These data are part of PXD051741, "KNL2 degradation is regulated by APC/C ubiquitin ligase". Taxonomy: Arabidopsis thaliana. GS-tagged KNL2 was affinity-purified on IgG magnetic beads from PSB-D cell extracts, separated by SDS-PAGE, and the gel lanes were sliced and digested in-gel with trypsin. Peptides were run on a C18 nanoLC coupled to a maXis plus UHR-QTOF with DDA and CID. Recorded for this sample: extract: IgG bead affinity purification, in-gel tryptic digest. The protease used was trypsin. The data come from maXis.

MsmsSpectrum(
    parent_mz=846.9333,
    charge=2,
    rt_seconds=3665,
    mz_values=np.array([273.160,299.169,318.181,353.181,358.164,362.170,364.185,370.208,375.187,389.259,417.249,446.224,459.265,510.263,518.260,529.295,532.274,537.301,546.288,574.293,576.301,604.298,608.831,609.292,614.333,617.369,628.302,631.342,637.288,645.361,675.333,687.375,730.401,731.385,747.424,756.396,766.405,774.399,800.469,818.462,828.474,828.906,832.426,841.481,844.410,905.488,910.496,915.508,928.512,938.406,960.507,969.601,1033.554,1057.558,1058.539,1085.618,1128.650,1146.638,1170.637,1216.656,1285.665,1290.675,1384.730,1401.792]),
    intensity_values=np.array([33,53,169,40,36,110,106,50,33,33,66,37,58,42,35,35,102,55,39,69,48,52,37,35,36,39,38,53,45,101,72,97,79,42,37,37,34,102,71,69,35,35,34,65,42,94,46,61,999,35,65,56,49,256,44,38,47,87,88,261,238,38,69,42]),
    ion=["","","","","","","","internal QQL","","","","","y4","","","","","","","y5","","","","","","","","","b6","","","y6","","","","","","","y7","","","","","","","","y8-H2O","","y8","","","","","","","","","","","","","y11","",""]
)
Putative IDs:
1. LDSSAYQQLIDNLGR, confident
Modified residues: none; Precursor error: +2.5 ppm; Matched intensity: 29%; Cleavages seen: 7 of 14; Measured neutral mass: 1691.852 Da